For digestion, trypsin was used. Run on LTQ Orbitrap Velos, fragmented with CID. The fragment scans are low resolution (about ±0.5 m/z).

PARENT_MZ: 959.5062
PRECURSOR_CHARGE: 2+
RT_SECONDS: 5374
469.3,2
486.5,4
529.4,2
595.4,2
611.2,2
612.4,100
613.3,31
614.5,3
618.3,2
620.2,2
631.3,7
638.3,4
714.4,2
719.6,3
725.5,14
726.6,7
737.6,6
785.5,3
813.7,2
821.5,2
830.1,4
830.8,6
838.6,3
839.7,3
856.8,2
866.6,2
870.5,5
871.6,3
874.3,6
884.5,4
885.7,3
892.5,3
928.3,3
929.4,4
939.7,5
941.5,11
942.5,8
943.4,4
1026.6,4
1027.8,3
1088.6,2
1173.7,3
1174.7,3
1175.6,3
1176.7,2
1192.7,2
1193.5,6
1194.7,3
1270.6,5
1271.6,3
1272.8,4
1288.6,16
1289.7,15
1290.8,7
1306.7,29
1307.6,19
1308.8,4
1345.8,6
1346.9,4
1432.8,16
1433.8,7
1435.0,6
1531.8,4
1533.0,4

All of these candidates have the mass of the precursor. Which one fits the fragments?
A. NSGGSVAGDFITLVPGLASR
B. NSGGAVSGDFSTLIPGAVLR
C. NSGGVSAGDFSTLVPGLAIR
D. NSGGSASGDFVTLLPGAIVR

B, sequence NSGGAVSGDFSTLIPGAVLR.

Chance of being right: 99%
Peak labels: 469.3 -> b6-NH3+, 595.4 -> y6-NH3+, 612.4 -> y6+, 613.3 -> y6+ 13C, 725.5 -> y7+, 726.6 -> y7+ 13C, 838.6 -> y8+, 874.3 -> b10-H2O+, 892.5 -> b10+, 939.7 -> y9+, 1026.6 -> y10+, 1027.8 -> y10+ 13C, 1173.7 -> y11+, 1193.5 -> b13+, 1194.7 -> b13+ 13C, 1288.6 -> b14-H2O+ or y12+, 1306.7 -> b14+, 1307.6 -> b14+ 13C, 1345.8 -> y13+, 1346.9 -> y13+ 13C, 1432.8 -> y14+, 1433.8 -> y14+ 13C